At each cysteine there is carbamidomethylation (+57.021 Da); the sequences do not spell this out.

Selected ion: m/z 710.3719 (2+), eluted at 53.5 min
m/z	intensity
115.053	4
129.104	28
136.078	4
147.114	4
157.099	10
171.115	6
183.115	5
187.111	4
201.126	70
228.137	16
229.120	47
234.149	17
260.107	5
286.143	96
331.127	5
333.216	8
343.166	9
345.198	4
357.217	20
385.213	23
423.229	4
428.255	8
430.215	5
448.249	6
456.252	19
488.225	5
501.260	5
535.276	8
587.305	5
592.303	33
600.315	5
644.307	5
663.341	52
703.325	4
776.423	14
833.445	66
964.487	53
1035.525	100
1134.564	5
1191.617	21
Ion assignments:
mz,ion
147.114,y1+
234.149,y2+
333.216,y3+
448.249,y4+
535.276,y5+
592.303,y6+
663.341,y7+
776.423,y8+
833.445,y9+
964.487,y10+
1035.525,y11+
1191.617,y13+
229.120,b2+
286.143,b3+
385.213,b4+
456.252,b5+
644.307,b7+
129.104,y1-H2O+
587.305,y13-H2O++
201.126,a2+
357.217,a4+
428.255,a5+
157.099,internal-GV
171.115,internal-IG
187.111,internal-VS
228.137,internal-GVA
260.107,internal-AMG
331.127,internal-AGSD
Peptide: DIGVAMGIAGSDVSK
Probability correct: 99%
Other candidates: none
Modified residues: none; Molecular formula: C59H102N16O22S; Explained intensity: 93%; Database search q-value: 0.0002; Precursor neutral mass: 1418.729 Da; Peptide ends: one end was not made by the enzyme; Residues whose order the peaks leave open: D1-I2

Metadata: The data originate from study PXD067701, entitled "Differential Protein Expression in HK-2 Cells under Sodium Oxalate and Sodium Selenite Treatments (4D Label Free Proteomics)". This sample is of Homo sapiens origin. Sample details: strain: HK-2; material: cells. Proteins were cut into peptides with trypsin. Spectra from Q Exactive, fragmentation method HCD.